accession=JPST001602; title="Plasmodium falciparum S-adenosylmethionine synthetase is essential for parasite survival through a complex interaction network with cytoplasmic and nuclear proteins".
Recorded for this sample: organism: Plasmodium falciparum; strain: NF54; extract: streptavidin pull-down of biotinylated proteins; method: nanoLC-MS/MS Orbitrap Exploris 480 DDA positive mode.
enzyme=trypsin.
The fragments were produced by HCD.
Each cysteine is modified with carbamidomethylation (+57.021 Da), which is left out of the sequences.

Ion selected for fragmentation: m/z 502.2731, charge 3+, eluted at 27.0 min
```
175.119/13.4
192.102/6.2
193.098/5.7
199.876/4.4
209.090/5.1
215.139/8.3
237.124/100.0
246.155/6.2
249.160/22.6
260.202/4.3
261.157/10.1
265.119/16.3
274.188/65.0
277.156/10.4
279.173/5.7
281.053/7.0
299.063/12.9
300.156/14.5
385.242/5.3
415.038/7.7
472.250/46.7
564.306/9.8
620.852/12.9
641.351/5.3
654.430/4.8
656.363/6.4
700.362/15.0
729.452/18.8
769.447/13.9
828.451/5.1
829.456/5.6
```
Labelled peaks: a(2) (237.12), internal YL-CO (249.16), y(2) (261.16), b(2) (265.12), internal YL (277.16), internal LEG (300.16), y(4) (472.25), y(10)²⁺ (564.31), y(11)²⁺ (620.85), y(6) (700.36), y(7) (828.45)
Sequences that fit:
  TYLEGLKIDPNNK, probability 99%
Mods: none
Theoretical neutral mass: 1503.7933 Da
Explained intensity: 55%
Cleavages seen: 6 of 12
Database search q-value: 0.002
Stretches of unproven order: T1-Y2, E4-L6, I8-D9, P10-N11, N12-K13